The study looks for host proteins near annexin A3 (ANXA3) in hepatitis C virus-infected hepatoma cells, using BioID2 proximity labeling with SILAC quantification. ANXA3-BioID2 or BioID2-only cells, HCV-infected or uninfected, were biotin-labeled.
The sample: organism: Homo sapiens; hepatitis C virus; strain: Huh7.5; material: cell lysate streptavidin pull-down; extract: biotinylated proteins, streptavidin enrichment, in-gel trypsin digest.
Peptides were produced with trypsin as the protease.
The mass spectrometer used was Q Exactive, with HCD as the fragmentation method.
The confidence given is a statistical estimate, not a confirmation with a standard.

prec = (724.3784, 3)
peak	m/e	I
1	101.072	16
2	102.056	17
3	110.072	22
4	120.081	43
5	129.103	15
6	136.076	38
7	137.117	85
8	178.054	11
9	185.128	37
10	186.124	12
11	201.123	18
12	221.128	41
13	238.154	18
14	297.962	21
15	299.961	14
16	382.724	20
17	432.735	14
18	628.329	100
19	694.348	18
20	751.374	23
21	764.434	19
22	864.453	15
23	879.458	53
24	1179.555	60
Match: AR(+10)PFPDGLAEDIDK(+8)GEVSAR(+10)
Assignment confidence: 90%
Runners-up: nothing close
Modified residues: a heavy SILAC label on R2, a heavy SILAC label on K14 and a heavy SILAC label on R20
Formula: C74[13C]18H147N17[15N]10O32
Bonds covered: 9 of 19
From protein: Elongation factor 2 (EEF2, P13639)
Order not fixed by the main ion series: A1-R2, P3-D6, A9-D11, G15-A19
Labelled peaks:
mz,ion
185.128,y1+
628.329,y6+
764.434,y7+
382.724,y7++
879.458,y8+
238.154,b2+
694.348,b6+
751.374,b7+
864.453,b8+
432.735,b8++
1179.555,b11+
221.128,b2-NH3+
102.056,imm(E)
120.081,imm(F)